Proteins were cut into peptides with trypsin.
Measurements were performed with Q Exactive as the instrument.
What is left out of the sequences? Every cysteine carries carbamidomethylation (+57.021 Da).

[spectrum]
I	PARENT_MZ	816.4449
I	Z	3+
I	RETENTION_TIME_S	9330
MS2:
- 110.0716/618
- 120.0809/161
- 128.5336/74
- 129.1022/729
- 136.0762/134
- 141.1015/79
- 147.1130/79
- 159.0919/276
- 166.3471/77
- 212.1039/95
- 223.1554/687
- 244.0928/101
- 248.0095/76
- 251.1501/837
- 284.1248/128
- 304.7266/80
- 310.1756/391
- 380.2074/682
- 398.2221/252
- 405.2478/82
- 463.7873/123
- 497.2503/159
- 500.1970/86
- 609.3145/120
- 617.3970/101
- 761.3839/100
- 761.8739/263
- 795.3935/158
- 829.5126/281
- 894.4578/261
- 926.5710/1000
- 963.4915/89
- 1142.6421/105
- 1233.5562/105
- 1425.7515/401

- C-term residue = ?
  Lysine (K).

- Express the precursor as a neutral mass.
  From (m/z − 1.00728) × 3 we get 2446.313 Da.

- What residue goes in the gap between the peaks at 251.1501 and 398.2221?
  Gap 147.0720: phenylalanine (F), residue mass 147.0684.

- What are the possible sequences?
  HLFPNWVKPADSEPPPLLVYK - very strong

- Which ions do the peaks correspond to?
  H immonium	110.0716
F immonium	120.0809
y1-H2O+	129.1022
Y immonium	136.0762
y1+	147.1130
W immonium	159.0919
int. PN	212.1039
a2+	223.1554
b2+	251.1501
int. PAD	284.1248
y2+	310.1756
b3-H2O+	380.2074
b3+	398.2221
int. PPPL	405.2478
y8++	463.7873
int. PNWV	497.2503
int. PADSE	500.1970
b5+	609.3145
int. PPPLLV	617.3970
b13++	761.3839
b6+	795.3935
y7+	829.5126
b7+	894.4578
y8+	926.5710
b17++	963.4915
y10+	1142.6421
y13+	1425.7515

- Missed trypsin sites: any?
  None present.

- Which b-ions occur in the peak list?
  b2, b3, b5, b6, b7, b13 and b17.